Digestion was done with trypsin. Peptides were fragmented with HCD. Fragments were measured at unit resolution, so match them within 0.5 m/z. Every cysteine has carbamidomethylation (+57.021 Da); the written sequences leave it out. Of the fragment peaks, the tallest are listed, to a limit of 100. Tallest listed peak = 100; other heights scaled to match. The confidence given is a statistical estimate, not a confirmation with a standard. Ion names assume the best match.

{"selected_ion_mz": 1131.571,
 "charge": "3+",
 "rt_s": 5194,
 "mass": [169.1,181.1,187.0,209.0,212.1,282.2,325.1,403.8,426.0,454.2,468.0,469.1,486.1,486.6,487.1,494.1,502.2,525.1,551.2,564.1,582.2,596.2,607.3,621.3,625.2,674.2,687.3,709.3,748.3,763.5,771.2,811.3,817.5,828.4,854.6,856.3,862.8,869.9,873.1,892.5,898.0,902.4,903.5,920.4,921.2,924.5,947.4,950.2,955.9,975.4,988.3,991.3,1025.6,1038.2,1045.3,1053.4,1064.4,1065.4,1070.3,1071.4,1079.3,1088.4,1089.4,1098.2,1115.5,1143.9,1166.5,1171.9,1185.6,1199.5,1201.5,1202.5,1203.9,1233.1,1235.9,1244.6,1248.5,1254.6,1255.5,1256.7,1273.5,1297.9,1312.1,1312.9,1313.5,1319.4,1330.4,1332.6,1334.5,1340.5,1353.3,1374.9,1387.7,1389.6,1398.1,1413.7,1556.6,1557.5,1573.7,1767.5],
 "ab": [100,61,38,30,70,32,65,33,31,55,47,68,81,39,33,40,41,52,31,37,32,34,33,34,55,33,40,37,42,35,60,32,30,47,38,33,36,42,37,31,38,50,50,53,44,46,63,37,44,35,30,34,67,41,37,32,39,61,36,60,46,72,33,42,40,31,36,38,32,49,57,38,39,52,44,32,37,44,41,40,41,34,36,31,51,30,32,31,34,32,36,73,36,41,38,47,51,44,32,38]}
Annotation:
- 486.1: y_4
- 771.2: y_7
- 1088.4: y_10
- 1201.5: y_11
- 869.9: y_16(2+)
- 991.3: y_18(2+)
- 169.1: b_2
- 282.2: b_3
- 1203.9: b_22(2+)
- 1398.1: b_26(2+)
- 1573.7: b_29(2+)
- 1254.6: b_23(2+) or y_12-H2O
- 1089.4: y_10 isotope
- 1202.5: y_11 isotope
First choice: APLPNLEALHQVEIELSEHALTTDTAIHTDN
How sure: leaning
Could also be: none in contention
Observed mass: 3391.691 Da